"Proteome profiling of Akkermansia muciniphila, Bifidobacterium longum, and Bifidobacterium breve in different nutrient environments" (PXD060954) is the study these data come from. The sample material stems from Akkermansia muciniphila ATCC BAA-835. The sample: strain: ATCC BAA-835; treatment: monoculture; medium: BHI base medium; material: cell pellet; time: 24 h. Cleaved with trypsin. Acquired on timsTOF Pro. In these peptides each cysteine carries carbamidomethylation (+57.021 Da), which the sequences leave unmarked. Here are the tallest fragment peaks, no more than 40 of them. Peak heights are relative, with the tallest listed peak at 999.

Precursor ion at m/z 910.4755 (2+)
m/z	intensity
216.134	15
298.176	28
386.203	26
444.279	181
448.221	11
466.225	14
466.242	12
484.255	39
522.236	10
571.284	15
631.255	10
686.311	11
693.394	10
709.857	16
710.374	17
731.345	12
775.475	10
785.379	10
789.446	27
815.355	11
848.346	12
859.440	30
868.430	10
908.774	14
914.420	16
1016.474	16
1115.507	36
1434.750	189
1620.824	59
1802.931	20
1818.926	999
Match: TVANPPLIFNVNW(diox)FR (35%); else something unlisted (65%)
Measured neutral mass: 1818.936 Da
Assignments: 386.203: b4; 466.225: b5-NH3; 693.394: b7; 789.446: b8-NH3; 1434.750: y11